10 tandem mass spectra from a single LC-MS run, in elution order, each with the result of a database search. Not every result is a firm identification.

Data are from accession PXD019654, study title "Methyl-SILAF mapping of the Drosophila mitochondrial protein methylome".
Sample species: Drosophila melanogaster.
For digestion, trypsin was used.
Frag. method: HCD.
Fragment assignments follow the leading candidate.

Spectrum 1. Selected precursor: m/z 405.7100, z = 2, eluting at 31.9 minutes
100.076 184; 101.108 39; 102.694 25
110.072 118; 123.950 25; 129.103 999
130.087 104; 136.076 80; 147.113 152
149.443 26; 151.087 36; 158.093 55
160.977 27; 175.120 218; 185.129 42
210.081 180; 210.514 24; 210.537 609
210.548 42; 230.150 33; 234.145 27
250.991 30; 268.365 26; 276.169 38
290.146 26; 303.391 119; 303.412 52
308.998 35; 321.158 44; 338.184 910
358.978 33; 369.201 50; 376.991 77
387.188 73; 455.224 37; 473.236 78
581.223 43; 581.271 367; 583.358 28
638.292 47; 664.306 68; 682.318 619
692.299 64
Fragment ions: 175.12 y1 +R, 338.18 y2 +Y, 581.27 y5 +GAD, 682.32 y6 +T, 230.15 b2 +KT, 473.24 b5 +GAD, 158.09 y1-NH3, 321.16 y2-NH3, 664.31 y6-H2O, 455.22 b5-H2O, 101.11 a1, 136.08 immonium Y
Hits:
* KTGADYR | 75%

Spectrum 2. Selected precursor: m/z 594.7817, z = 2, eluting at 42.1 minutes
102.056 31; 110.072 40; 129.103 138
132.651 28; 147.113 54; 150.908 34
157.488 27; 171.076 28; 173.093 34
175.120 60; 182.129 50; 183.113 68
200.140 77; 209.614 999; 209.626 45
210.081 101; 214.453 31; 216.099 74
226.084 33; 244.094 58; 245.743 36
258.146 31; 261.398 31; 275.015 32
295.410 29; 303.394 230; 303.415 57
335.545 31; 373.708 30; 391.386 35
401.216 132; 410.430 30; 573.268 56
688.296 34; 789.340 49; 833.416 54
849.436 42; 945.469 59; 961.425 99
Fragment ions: 175.12 y1 +R, 401.22 y3 +PE, 573.27 y5 +GD, 688.30 y6 +D, 789.34 y7 +T, 961.43 y9 +AT, 200.14 a2, 102.06 immonium E
Hits:
* QVATTDGDPER | 95%
Precursor mass error: +5.9 ppm
Matched intensity: 17%
Backbone bonds with an ion: 6 of 10
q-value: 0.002
Source protein: Retinol-binding protein pinta (pinta, Q9VD09)
Taxon: Drosophila melanogaster

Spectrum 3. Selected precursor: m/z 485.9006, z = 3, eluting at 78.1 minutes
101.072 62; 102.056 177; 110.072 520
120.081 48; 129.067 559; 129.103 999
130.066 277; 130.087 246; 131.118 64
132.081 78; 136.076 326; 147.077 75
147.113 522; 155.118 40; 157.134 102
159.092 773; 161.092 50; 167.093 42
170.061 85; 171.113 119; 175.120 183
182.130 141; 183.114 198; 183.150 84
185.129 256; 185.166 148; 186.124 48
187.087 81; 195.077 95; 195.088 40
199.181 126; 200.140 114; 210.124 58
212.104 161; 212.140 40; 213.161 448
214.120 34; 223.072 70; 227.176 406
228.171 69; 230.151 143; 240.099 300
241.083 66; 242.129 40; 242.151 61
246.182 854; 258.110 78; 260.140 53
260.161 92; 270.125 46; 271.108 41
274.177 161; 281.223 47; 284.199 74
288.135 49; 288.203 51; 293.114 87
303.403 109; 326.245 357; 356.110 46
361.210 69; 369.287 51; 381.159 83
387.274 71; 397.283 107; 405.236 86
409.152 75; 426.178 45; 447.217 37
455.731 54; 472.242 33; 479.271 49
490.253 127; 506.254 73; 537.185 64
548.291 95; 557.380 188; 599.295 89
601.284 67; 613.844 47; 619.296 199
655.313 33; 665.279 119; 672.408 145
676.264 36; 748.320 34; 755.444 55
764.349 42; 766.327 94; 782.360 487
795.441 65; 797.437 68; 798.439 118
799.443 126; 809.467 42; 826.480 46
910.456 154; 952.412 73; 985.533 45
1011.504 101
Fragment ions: none
Hits: no confident match

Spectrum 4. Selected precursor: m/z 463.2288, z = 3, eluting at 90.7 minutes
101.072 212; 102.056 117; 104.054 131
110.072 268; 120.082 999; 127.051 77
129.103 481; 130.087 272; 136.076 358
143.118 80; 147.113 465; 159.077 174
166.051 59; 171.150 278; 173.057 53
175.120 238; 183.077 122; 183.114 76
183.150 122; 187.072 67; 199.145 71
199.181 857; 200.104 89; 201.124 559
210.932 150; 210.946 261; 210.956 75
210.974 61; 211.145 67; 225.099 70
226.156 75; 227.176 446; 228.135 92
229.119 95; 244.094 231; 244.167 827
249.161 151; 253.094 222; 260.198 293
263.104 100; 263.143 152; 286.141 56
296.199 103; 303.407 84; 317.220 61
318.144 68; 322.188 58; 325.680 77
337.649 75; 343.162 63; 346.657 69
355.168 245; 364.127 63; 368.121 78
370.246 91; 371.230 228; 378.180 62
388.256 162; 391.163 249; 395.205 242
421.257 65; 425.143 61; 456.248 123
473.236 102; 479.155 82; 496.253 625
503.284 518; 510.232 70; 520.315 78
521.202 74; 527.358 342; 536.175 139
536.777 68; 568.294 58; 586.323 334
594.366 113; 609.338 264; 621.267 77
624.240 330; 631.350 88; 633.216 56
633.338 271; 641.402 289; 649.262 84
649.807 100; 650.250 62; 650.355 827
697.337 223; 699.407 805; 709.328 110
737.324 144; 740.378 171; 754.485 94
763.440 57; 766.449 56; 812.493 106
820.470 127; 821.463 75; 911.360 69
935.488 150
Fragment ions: none
Hits: no confident match
Seems to contain ions of: DAGNYEMITGYR/3 at m/z 463.88, with 175.12 y1, 187.07 b2, 244.09 b3, 395.21 y3, 496.25 y4, 521.20 b5, 609.34 y5, 740.38 y6

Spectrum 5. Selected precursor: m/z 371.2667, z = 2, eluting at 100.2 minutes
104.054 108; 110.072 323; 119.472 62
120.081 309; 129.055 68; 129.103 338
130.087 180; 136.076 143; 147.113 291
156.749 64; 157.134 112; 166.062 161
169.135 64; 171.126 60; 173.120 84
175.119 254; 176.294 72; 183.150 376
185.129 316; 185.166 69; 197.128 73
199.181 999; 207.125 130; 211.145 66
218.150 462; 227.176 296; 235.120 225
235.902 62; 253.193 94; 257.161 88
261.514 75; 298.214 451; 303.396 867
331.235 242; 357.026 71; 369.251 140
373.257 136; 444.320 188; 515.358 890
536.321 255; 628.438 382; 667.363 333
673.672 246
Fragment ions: 147.11 y1 +K, 218.15 y2 +A, 331.24 y3 +L, 444.32 y4 +L, 515.36 y5 +A, 628.44 y6 +L, 227.18 b2 +LL, 298.21 b3 +A, 129.10 y1-H2O, 130.09 y1-NH3, 199.18 a2, 157.13 int LA-CO, 185.13 int LA, 369.25 int ALLA
Hits:
* LLALLAK | 98%
Precursor mass error: +3.8 ppm
Matched intensity: 52%
Backbone bonds with an ion: 6 of 6
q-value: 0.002

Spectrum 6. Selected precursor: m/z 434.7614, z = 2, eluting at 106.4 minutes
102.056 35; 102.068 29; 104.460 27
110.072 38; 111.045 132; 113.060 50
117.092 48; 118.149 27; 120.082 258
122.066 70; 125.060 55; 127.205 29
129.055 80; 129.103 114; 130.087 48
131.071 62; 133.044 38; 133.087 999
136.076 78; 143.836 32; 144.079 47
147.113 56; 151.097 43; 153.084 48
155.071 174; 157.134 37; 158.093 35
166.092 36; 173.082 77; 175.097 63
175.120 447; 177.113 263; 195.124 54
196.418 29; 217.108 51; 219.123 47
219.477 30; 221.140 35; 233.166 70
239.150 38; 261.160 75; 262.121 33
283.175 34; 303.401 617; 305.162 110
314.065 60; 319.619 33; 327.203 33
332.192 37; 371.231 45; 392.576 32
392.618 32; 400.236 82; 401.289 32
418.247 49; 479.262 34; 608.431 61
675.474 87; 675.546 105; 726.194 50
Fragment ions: none
Hits: none found

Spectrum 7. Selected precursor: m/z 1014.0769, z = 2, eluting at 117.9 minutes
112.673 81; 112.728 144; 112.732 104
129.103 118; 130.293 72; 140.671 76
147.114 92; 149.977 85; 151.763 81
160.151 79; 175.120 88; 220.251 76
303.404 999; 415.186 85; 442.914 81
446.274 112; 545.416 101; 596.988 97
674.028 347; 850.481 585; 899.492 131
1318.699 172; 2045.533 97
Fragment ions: none
Hits: no confident match

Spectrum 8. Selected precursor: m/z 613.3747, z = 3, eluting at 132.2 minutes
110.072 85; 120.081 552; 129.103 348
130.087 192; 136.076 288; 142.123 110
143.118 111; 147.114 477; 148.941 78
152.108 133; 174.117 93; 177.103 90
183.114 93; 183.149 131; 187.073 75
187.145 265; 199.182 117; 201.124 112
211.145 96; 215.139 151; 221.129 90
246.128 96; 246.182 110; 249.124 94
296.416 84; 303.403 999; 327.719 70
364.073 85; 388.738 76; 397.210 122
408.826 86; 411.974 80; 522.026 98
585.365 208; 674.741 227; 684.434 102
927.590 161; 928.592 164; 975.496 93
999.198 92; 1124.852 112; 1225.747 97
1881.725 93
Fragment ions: 147.11 y1 +K, 246.18 y2 +V, 585.37 y5 +PEL, 684.43 y6 +V, 1225.75 y11, 215.14 b2 +LT, 129.10 y1-H2O, 130.09 y1-NH3, 187.15 a2
Hits:
* LTGEVLSIVNKVPELVK | 90%
Precursor mass error: +5.3 ppm
Matched intensity: 28%
Backbone bonds with an ion: 6 of 16
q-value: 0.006
Source protein: Flotillin-1 (Flo1, O61491)
Taxon: Drosophila melanogaster

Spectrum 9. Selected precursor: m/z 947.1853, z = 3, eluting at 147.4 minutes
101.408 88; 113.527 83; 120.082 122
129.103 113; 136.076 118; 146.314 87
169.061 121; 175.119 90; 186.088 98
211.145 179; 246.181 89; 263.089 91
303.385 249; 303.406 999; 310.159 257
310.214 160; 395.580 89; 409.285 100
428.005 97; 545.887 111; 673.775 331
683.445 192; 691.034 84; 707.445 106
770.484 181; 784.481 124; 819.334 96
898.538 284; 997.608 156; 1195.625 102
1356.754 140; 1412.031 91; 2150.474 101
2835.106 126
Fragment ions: none
Hits: no confident match

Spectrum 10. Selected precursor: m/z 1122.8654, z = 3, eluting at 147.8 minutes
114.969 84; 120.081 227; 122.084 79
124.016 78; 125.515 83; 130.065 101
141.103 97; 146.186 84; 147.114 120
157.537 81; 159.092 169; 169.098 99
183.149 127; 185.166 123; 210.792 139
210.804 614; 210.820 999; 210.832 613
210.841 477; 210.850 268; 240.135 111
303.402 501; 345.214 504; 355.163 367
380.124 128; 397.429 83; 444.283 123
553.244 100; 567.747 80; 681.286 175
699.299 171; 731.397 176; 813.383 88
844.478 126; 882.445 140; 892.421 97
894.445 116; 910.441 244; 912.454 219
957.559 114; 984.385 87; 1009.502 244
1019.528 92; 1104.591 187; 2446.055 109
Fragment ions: none
Hits: no peptide assigned